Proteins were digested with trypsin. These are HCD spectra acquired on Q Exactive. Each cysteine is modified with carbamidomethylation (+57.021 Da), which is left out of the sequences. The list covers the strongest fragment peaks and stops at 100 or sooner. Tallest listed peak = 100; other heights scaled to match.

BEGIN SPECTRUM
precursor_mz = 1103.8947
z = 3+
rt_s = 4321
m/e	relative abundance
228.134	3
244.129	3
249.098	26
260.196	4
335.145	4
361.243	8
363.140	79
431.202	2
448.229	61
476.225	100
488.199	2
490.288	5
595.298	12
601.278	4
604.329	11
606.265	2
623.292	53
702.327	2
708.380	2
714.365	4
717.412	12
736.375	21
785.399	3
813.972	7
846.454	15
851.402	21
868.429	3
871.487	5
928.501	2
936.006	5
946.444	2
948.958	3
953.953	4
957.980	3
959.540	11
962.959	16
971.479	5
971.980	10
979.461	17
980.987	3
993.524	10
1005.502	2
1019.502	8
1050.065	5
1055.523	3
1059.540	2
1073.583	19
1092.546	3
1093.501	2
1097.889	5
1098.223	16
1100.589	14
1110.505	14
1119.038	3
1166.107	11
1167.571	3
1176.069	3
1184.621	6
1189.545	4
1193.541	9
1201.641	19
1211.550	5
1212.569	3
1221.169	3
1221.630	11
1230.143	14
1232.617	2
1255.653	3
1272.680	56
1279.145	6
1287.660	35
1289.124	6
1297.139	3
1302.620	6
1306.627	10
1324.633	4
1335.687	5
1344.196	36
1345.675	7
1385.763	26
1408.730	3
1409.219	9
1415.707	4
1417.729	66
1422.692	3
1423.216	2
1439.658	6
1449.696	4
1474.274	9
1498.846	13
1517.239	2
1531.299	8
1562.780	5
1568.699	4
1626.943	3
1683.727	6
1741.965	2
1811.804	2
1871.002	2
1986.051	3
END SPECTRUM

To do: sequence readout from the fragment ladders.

Precursor m/z 1103.8947, charge 3+, neutral mass 3308.662 Da.

The y ladder begins at 19.018 (water plus a proton) and is read from the C-terminus:
y2 260.196: +241.178 = a gap (could be K + L/I, in either order)
y3 361.243: +101.047 = T
y4 490.288: +129.045 = E
y5 604.329: +114.041 = N
y6 717.412: +113.083 = L/I
y7 846.454: +129.042 = E
y8 959.540: +113.086 = L/I
y9 1073.583: +114.043 = N
y10 1201.641: +128.058 = Q
y11 1272.680: +71.039 = A
y12 1385.763: +113.083 = L/I
y13 1498.846: +113.083 = L/I
y14 1626.943: +128.097 = K
y15 1741.965: +115.022 = D
y16 1871.002: +129.037 = E
From the end of the y ladder to the whole peptide (MH+): 1438.67 = residues left unassigned

The b ions, taken from the N-terminus, build up from a proton (1.007):
b2 249.098: +248.091 = a gap (could be M(+15.99) + T, in either order)
b3 363.140: +114.042 = N
b4 476.225: +113.085 = L/I
b5 623.292: +147.067 = F
b6 736.375: +113.083 = L/I
b7 851.402: +115.027 = D
b8 979.461: +128.059 = Q
b9 1110.505: +131.044 = M
b10 1211.550: +101.045 = T
b11 1324.633: +113.083 = L/I
b12 1439.658: +115.025 = D
b13 1568.699: +129.041 = E
b14 1683.727: +115.028 = D

What the steps support is <248.091>NLFLDQMTLDEDKLLAQNLELNET<241.178>; they leave the rest open. Mass does not tell L from I, so L stands for either.

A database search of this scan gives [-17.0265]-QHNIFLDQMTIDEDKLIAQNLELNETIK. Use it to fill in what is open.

248.091 = [-17.0265]-QH (calculated 248.091)
241.178 = IK (calculated 241.179)
Calculated mass 3308.660 Da; observed 3308.662 Da.

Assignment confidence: 0.99
Peak annotations: 228.13 [internal NI] | 244.13 [internal DK] | 249.10 [b2] | 260.20 [y2] | 335.15 [a3] | 361.24 [y3] | 363.14 [b3] | 448.23 [a4] | 476.23 [b4] | 488.20 [internal DEDK] | 490.29 [y4] | 595.30 [a5] | 604.33 [y5] | 606.27 [b5-NH3] | 623.29 [b5] | 708.38 [a6] | 717.41 [y6] | 736.38 [b6] | 813.97 [y14(2+)] | 846.45 [y7] | 851.40 [b7] | 871.49 [y15(2+)] | 936.01 [y16(2+)] | 953.95 [b16-H2O(2+)] | 959.54 [y8] | 962.96 [b16(2+)] | 979.46 [b8] | 993.52 [y17(2+)] | 1019.50 [b17(2+)] | 1050.07 [y18(2+)] | 1073.58 [y9] | 1097.89 [precursor-H2O(3+)] | 1098.22 [precursor-NH3(3+)] | 1100.59 [y19(2+)] | 1110.51 [b9] | 1119.04 [b19(2+)] | 1166.11 [y20(2+)] | 1176.07 [b20(2+)] | 1184.62 [y10-NH3] | 1193.54 [b10-H2O] | 1201.64 [y10] | 1211.55 [b10] | 1221.63 [y21-NH3(2+)] | 1230.14 [y21(2+)] | 1232.62 [b21(2+)] | 1255.65 [y11-NH3] | 1272.68 [y11] | 1279.15 [y22-NH3(2+)] | 1287.66 [y22(2+)] | 1297.14 [b22(2+)] | 1306.63 [b11-H2O] | 1324.63 [b11] | 1335.69 [y23-NH3(2+)] | 1344.20 [y23(2+)] | 1385.76 [y12] | 1408.73 [y24-H2O(2+)] | 1409.22 [y24-NH3(2+)] | 1417.73 [y24(2+)] | 1439.66 [b12] | 1474.27 [y25(2+)] | 1498.85 [y13] | 1517.24 [b26-NH3(2+)] | 1531.30 [y26(2+)] | 1568.70 [b13] | 1626.94 [y14] | 1683.73 [b14] | 1741.97 [y15] | 1871.00 [y16] | 1986.05 [y17]